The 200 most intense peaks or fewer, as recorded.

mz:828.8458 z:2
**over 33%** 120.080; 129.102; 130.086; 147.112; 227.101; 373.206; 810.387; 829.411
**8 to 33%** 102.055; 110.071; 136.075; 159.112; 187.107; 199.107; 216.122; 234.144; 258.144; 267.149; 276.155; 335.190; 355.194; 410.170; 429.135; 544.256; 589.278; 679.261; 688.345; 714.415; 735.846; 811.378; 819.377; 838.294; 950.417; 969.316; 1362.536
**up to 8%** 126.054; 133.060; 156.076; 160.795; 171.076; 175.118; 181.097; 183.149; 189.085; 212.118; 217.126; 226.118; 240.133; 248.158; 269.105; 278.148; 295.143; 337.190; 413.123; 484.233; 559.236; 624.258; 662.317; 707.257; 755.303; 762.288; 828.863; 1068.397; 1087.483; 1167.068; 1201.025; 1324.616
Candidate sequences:
#1 FFDC[Carbamidomethyl]HMMVSEPEK (confident, 99%)
Calculated monoisotopic mass: 1655.6782 Da | Error: -0.7 ppm | Backbone bonds with an ion: 11 of 12 | Order taken from the database: S9-E10
Ion assignments:
102.06  immonium E
110.07  immonium H
120.08  immonium F
129.10  y1-H2O
130.09  y1-NH3
147.11  y1
159.11  int VS-CO
187.11  int VS
199.11  int EP-CO
227.10  int EP
258.14  y2-H2O
267.15  a2
269.11  int HM
276.16  y2
295.14  b2
355.19  y3-H2O
373.21  y3
410.17  b3
413.12  int DC[Carbamidomethyl]H
429.14  int C[Carbamidomethyl]HM
484.23  y4-H2O
544.26  y9++
589.28  y5
624.26  y10++
679.26  a5
688.35  y6
707.26  b5
755.30  y12++
819.38  y7
838.29  b6
950.42  y8
969.32  b7
1068.40  b8
1087.48  y9
1362.54  y11

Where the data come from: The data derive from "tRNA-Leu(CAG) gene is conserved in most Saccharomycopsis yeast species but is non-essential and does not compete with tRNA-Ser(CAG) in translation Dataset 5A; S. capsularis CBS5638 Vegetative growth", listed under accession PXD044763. Source organism: Saccharomycopsis capsularis. Sample conditions: strain: CBS5638; material: cells; time: 3 days (vegetative growth); medium: YPD agar. Proteins were proteolysed with trypsin. MS/MS acquired on Q Exactive. The software merged each recognised isotope cluster into one peak at charge 1.